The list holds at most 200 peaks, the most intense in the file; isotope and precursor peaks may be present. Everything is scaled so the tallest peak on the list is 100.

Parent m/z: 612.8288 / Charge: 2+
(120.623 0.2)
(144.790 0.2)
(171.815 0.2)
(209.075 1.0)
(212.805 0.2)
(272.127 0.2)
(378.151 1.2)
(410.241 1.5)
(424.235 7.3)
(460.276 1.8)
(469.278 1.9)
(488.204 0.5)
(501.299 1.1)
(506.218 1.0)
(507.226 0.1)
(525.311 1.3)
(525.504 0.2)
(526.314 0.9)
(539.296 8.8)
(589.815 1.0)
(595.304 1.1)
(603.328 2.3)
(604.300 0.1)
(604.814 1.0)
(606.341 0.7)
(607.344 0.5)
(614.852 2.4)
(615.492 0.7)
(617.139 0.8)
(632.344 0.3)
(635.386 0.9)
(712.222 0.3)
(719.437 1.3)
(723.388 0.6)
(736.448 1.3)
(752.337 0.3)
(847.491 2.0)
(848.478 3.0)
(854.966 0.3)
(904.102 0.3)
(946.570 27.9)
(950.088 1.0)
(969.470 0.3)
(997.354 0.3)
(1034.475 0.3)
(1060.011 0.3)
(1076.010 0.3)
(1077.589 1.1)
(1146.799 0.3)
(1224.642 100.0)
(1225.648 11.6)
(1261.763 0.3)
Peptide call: RQLAHLQVME
ID confidence: 0.90
Modifications: none | Molecular formula: C52H89N17O15S | Calculated mass: 1223.6445 Da | Mass error: -1.2 ppm | Source protein: Probable 26S proteasome regulatory subunit 6B (rpt-3, P46502) | Position in protein: 45-54 | Species: Caenorhabditis elegans | Neutral mass: 1223.643 Da | Order not fixed by the main ion series: R1-A4
Explained peaks:
m/z 506.218: y(4)
m/z 469.278: b(4)
m/z 606.341: b(5)
m/z 719.437: b(6)
m/z 847.491: b(7)
m/z 946.570: b(8)
m/z 1077.589: b(9)
m/z 539.296: b(9)^2
m/z 1224.642: p
m/z 507.226: y(4) 13C
m/z 607.344: b(5) 13C
m/z 1225.648: p 13C

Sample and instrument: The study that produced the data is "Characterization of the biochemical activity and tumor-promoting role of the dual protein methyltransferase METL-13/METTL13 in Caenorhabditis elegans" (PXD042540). Organism: Caenorhabditis elegans. For digestion, Glu-C was used.